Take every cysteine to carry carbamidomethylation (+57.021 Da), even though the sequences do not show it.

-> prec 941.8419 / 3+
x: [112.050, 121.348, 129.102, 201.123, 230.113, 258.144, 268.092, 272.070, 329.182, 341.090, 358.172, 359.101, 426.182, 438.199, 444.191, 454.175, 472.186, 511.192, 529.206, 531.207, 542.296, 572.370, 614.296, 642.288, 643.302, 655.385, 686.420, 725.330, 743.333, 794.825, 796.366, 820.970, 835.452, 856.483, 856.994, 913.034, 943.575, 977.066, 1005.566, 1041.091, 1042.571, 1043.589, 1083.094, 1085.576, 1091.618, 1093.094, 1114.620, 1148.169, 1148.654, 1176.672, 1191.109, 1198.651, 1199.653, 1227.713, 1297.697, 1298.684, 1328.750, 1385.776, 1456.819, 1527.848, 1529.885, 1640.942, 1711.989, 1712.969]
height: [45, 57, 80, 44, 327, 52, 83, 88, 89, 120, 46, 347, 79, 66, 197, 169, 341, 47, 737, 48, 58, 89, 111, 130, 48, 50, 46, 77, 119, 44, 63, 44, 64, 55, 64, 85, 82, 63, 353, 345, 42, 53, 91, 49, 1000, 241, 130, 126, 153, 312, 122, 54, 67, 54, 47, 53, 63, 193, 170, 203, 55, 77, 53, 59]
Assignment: [-17.0265]-QCSLGITAGQLAIAAGTIANSGVNPVTKK
Confidence in the match: 99%
Formula: C121H207N35O40S; Precursor error: +2.8 ppm; Protein match: Glutaminase (glsA, A0A412XUB3); Protein positions: 199-227; Species: Bacteroides intestinalis; Observed mass: 2822.504 Da
Interpreted peaks: 129.102 y1-H2O; 201.123 int. SL; 230.113 int. TAG; 258.144 int. SLG; 272.070 b2; 341.090 b3-H2O; 358.172 int. TAGQ; 359.101 b3; 444.191 a4; 454.175 b4-H2O; 472.186 b4; 511.192 b5-H2O; 529.206 b5; 572.370 y5; 614.296 a6; 642.288 b6; 686.420 y6; 725.330 b7-H2O; 743.333 b7; 796.366 b8-H2O; 820.970 y17²⁺; 856.483 y18²⁺; 913.034 y19²⁺; 977.066 y20²⁺; 1005.566 y21²⁺; 1041.091 y22²⁺; 1043.589 y10; 1083.094 y23-NH3²⁺; 1091.618 y23²⁺; 1114.620 y11; 1148.169 y24²⁺; 1176.672 y25²⁺; 1227.713 y12; 1328.750 y13; 1385.776 y14; 1456.819 y15; 1527.848 y16; 1640.942 y17; 1711.989 y18

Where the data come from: Peptides were generated by digestion with trypsin. Acquired on Orbitrap Exploris 480 with HCD.